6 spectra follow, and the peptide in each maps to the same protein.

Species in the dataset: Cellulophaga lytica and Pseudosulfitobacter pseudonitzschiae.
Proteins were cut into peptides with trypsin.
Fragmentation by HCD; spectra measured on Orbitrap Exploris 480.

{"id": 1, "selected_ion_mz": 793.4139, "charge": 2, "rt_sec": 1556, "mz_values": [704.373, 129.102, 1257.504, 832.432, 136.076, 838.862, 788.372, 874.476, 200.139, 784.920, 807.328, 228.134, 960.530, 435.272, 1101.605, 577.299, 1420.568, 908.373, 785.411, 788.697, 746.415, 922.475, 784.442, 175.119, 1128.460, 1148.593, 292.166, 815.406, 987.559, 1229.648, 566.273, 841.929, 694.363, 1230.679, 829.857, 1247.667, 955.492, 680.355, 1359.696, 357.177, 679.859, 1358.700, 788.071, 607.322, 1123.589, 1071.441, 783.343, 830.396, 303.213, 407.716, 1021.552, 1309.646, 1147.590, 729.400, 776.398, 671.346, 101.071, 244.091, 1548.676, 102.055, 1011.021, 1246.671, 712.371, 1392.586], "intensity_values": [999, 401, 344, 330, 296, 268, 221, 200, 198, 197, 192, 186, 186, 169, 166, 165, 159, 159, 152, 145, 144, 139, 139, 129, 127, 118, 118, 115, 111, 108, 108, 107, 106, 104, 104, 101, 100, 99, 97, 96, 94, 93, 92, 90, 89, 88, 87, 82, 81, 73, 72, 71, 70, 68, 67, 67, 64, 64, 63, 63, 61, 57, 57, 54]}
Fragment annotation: [(175.119, "y1"), (303.213, "y2"), (746.415, "y6"), (874.476, "y7"), (987.559, "y8"), (1101.605, "y9"), (1229.648, "y10"), (1358.700, "y11"), (679.859, "y11^2"), (228.134, "b2"), (357.177, "b3"), (712.371, "b6"), (671.346, "y11-NH3^2"), (200.139, "a2"), (101.071, "Imm-Q"), (102.055, "Imm-E"), (680.355, "y11^2 iso1"), (1359.696, "y11 iso1")]
Peptide: NLEQNLQSNLEKR (90%)
Apparently also in the isolation window: RYEENDTYGEYKQPGDLFR (3+, m/z 794.04): y3 435.272, y5 607.322, y6 704.373, b6 807.328, y7 832.432, b7 908.373, y8 960.530, b8 1071.441, y9 1123.589, b9 1128.460, b10 1257.504, y11 1309.646, b11 1420.568

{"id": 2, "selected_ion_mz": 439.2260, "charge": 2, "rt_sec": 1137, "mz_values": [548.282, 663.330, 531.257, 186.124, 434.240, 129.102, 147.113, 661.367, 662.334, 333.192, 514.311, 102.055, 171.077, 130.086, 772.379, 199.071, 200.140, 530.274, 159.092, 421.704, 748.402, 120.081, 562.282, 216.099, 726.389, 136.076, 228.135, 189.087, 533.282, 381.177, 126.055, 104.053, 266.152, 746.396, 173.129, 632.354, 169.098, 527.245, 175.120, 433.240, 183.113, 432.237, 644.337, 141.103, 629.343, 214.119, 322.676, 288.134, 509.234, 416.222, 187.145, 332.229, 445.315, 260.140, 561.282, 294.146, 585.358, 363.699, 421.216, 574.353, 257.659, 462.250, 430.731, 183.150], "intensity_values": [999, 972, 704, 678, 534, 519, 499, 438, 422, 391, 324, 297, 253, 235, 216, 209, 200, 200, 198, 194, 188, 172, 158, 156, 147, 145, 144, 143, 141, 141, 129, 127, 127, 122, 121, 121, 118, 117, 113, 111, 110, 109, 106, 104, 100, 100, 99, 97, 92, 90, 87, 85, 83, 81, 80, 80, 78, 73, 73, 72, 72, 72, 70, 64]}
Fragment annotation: [(147.113, "y1"), (333.192, "y2"), (434.240, "y3"), (548.282, "y4"), (661.367, "y5"), (748.402, "y6"), (129.102, "y1-H2O"), (130.086, "y1-NH3"), (530.274, "y4-H2O"), (531.257, "y4-NH3"), (644.337, "y5-NH3"), (322.676, "y5-NH3^2"), (199.071, "b2-H2O"), (527.245, "b5-H2O"), (102.055, "a1"), (189.087, "a2"), (200.140, "internal LN-CO"), (216.099, "internal NT"), (228.135, "internal LN"), (260.140, "internal TW-CO"), (288.134, "internal TW"), (159.092, "Imm-W")]
Peptide: ESLNTWK (99%)

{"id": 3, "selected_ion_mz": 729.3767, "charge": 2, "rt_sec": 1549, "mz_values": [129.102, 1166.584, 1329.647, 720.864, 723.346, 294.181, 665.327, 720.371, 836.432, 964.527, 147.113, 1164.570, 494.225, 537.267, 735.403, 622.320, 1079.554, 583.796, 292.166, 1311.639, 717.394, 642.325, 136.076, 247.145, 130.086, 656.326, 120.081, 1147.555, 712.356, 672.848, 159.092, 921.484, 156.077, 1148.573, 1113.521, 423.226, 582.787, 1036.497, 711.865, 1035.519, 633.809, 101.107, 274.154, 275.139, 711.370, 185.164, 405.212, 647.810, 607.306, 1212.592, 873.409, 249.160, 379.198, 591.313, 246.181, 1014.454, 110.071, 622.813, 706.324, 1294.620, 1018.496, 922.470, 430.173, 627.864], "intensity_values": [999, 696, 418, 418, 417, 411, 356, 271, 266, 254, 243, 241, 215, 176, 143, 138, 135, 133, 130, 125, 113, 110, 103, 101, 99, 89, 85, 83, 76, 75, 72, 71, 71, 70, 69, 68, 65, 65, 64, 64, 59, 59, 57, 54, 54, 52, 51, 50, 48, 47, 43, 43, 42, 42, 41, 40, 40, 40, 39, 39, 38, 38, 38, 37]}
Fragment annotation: [(147.113, "y1"), (294.181, "y2"), (423.226, "y3"), (537.267, "y4"), (723.346, "y5"), (836.432, "y6"), (964.527, "y7"), (1079.554, "y8"), (1166.584, "y9"), (583.796, "y9^2"), (1329.647, "y10"), (665.327, "y10^2"), (292.166, "b2"), (379.198, "b3"), (494.225, "b4"), (622.320, "b5"), (735.403, "b6"), (921.484, "b7"), (1035.519, "b8"), (1164.570, "b9"), (582.787, "b9^2"), (1311.639, "b10"), (656.326, "b10^2"), (129.102, "y1-H2O"), (130.086, "y1-NH3"), (405.212, "y3-H2O"), (706.324, "y5-NH3"), (1148.573, "y9-H2O"), (274.154, "b2-H2O"), (275.139, "b2-NH3"), (717.394, "b6-H2O"), (1018.496, "b8-NH3"), (1294.620, "b10-NH3"), (647.810, "b10-NH3^2"), (101.107, "a1"), (720.371, "prec-H2O^2"), (720.864, "prec-NH3^2"), (430.173, "internal WNE"), (120.081, "Imm-F"), (136.076, "Imm-Y"), (159.092, "Imm-W")]
Peptide: KYSDKIWNEFK (99%)

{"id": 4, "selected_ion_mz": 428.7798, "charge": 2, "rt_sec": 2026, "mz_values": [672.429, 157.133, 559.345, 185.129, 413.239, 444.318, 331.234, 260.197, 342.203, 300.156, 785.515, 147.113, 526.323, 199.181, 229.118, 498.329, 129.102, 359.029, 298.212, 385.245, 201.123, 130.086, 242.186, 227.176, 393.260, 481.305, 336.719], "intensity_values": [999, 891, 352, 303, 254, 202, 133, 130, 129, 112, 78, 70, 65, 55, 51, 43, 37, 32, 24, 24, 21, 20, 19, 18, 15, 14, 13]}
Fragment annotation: [(147.113, "y1"), (260.197, "y2"), (331.234, "y3"), (444.318, "y4"), (559.345, "y5"), (672.429, "y6"), (336.719, "y6^2"), (785.515, "y7"), (393.260, "y7^2"), (185.129, "b2"), (298.212, "b3"), (413.239, "b4"), (526.323, "b5"), (129.102, "y1-H2O"), (130.086, "y1-NH3"), (242.186, "y2-H2O"), (157.133, "a2"), (385.245, "a4"), (498.329, "a5"), (199.181, "internal LL-CO"), (201.123, "internal LD-CO"), (227.176, "internal LL"), (229.118, "internal LD"), (300.156, "internal DIA"), (342.203, "internal LLD")]
Peptide: ALLDIALK (99%)

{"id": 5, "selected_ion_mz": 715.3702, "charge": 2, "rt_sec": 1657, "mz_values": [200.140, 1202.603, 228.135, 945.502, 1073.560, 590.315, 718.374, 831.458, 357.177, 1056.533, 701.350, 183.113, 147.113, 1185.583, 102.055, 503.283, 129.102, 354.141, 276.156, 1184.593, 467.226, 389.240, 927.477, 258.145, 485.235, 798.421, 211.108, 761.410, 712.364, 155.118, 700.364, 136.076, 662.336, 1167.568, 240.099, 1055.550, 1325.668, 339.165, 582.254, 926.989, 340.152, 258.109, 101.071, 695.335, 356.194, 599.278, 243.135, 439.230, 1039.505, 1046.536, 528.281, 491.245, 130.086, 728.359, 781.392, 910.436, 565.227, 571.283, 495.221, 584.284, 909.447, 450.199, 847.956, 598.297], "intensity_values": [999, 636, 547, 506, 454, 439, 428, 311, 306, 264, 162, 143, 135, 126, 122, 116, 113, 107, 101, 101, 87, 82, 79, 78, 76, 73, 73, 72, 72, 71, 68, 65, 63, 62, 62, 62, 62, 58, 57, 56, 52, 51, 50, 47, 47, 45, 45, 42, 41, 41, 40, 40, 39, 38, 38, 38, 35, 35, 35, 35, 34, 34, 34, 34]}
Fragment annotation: [(147.113, "y1"), (276.156, "y2"), (389.240, "y3"), (503.283, "y4"), (590.315, "y5"), (718.374, "y6"), (831.458, "y7"), (945.502, "y8"), (1073.560, "y9"), (1202.603, "y10"), (228.135, "b2"), (357.177, "b3"), (485.235, "b4"), (599.278, "b5"), (712.364, "b6"), (129.102, "y1-H2O"), (130.086, "y1-NH3"), (258.145, "y2-H2O"), (700.364, "y6-H2O"), (701.350, "y6-NH3"), (1055.550, "y9-H2O"), (1056.533, "y9-NH3"), (528.281, "y9-H2O^2"), (1184.593, "y10-H2O"), (1185.583, "y10-NH3"), (211.108, "b2-NH3"), (339.165, "b3-H2O"), (340.152, "b3-NH3"), (467.226, "b4-H2O"), (582.254, "b5-NH3"), (695.335, "b6-NH3"), (909.447, "b8-H2O"), (910.436, "b8-NH3"), (200.140, "a2"), (571.283, "a5"), (240.099, "internal EQ-H2O"), (243.135, "internal LE"), (258.109, "internal EQ"), (356.194, "internal QNL"), (101.071, "Imm-Q"), (102.055, "Imm-E")]
Peptide: NLEQNLQSNLEK (99%)

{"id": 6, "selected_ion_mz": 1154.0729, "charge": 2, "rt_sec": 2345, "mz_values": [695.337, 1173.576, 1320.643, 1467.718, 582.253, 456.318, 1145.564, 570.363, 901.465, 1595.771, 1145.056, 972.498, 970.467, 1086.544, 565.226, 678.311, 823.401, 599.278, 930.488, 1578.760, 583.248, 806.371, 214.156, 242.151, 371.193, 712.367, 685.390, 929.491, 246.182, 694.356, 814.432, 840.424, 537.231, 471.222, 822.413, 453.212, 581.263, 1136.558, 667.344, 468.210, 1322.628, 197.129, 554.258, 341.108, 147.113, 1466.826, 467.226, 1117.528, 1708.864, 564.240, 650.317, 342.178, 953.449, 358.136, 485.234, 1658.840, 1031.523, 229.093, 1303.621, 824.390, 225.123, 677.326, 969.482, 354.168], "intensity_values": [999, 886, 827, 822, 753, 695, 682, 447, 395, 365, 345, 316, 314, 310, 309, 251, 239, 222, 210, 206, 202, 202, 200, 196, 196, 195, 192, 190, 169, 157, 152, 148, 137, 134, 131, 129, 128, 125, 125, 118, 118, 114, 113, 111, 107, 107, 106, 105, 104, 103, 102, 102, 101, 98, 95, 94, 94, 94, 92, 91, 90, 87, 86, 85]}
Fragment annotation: [(147.113, "y1"), (246.182, "y2"), (456.318, "y4"), (570.363, "y5"), (685.390, "y6"), (814.432, "y7"), (901.465, "y8"), (972.498, "y9"), (1086.544, "y10"), (1173.576, "y11"), (1320.643, "y12"), (1467.718, "y13"), (1595.771, "y14"), (1708.864, "y15"), (242.151, "b2"), (371.193, "b3"), (485.234, "b4"), (599.278, "b5"), (712.367, "b6"), (840.424, "b7"), (1303.621, "y12-NH3"), (1578.760, "y14-NH3"), (225.123, "b2-NH3"), (354.168, "b3-NH3"), (467.226, "b4-H2O"), (468.210, "b4-NH3"), (581.263, "b5-H2O"), (582.253, "b5-NH3"), (694.356, "b6-H2O"), (695.337, "b6-NH3"), (822.413, "b7-H2O"), (823.401, "b7-NH3"), (969.482, "b8-H2O"), (970.467, "b8-NH3"), (1117.528, "b9-NH3"), (214.156, "a2"), (1145.056, "prec-H2O^2"), (1145.564, "prec-NH3^2"), (229.093, "internal NN"), (342.178, "internal NNL"), (358.136, "internal ENN"), (471.222, "internal LENN")]
Peptide: QLENNLQFFSNASEDNPLVK (99%)

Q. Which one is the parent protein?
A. Chromosome segregation protein (Celly_2408, F0RHF9, Cellulophaga lytica).

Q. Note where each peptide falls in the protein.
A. NLEQNLQSNLEK (188-199), NLEQNLQSNLEKR (188-200), ALLDIALK (440-447), KYSDKIWNEFK (477-487), QLENNLQFFSNASEDNPLVK (621-640), ESLNTWK (651-657).

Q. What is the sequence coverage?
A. 59 of the 682 residues, or 9%.